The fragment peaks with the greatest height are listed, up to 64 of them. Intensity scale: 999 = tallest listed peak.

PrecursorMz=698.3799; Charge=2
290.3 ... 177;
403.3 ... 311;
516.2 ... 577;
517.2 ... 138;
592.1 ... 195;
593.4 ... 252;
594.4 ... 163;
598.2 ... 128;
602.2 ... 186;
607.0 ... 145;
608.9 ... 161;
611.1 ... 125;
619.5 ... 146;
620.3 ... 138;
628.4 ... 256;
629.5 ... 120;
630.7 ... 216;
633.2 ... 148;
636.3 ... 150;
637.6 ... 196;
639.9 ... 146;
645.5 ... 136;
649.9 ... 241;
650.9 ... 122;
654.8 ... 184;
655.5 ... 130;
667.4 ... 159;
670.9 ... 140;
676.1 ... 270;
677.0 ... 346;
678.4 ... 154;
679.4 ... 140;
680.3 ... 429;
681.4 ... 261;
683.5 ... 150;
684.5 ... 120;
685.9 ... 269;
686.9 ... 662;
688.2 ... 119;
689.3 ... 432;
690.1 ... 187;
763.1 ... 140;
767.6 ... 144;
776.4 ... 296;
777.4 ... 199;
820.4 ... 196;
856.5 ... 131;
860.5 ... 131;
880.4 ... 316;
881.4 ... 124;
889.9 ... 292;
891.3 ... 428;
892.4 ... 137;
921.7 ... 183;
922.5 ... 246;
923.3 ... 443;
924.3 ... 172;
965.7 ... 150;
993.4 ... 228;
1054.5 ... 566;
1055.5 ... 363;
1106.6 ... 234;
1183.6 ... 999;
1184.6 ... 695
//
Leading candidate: LVEYDFILLDR
Conf.: near certain, 99%
Chemical formula: C66H102N14O19 | Theoretical neutral mass: 1394.7446 Da | Precursor mass error: +0.5 ppm | Intensity explained: 39% | Cleavages seen: 7 of 10 | Protein's organism: Ceratopteris richardii | Order taken from the database: L1-V2, F6-I7, D10-R11
Assignments:
- 403.3: y3
- 516.2: y4
- 776.4: y6
- 891.3: y7
- 1054.5: y8
- 1183.6: y9
- 880.4: b7
- 993.4: b8
- 1106.6: b9
- 602.2: b5-H2O
- 689.3: prec-H2O(2+)
- 517.2: y4 iso1
- 881.4: b7 iso1
- 892.4: y7 iso1
- 1055.5: y8 iso1
- 1184.6: y9 iso1

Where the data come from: Sample organism: Ceratopteris richardii. Conditions of this sample: run type: fraction series; material: frond extract; extract: native extract, size exclusion chromatography. Protein digestion was performed with trypsin. The experiment used Orbitrap Fusion as its mass spectrometer. Low-resolution MS/MS; allow 0.5 m/z on fragment masses.